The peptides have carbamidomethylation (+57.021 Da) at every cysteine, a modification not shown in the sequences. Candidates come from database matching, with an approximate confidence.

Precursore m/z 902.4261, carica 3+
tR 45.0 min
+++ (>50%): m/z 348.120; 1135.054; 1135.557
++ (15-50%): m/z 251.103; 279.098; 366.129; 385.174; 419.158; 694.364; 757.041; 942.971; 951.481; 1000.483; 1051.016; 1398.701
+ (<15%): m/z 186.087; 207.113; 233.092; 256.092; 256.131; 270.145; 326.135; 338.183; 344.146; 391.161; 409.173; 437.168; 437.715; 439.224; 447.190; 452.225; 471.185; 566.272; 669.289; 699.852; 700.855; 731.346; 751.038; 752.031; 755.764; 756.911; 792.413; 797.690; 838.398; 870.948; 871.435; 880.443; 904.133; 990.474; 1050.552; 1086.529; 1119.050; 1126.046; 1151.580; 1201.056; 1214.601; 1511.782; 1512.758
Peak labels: y2 (338.18), y3 (452.23), y4 (566.27), y5 (694.36), y6 (880.44), y7 (951.48), y8 (1050.55), y11 (1398.70), y11²⁺ (699.85), y12 (1511.78), y15²⁺ (870.95), y17²⁺ (942.97), y18²⁺ (1000.48), y19²⁺ (1051.02), y20²⁺ (1086.53), y21²⁺ (1135.05), b2 (279.10), b3 (366.13), b4 (437.17), y21-H2O²⁺ (1126.05), b3-H2O (348.12), b4-H2O (419.16), a2 (251.10), a4 (409.17), internal-SAP (256.13), internal-PAT (270.15), internal-PATD (385.17), y21²⁺+i (1135.56)
Shortlist: {"YDSAPATDGSGTALGW[Trp->Kynurenin]TVAWKNNYR": "85%", "something else": "15%"}
Mods: oxidation to kynurenine on W16; Calculated monoisotopic mass: 2704.2518 Da; Explained intensity: 76%; Protein: Streptavidin (P22629); Location: 84-108; Organism: Streptomyces avidinii

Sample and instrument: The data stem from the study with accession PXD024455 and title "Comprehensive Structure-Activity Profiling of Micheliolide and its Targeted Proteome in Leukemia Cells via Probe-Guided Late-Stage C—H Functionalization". Species of origin: Homo sapiens. Conditions of this sample: strain: M9-ENL1; material: cell lysate; extract: neutravidin pull-down with biotinylated micheliolide probe. Enzyme: trypsin. The mass spectrometer used was Q Exactive Plus, with HCD as the fragmentation method.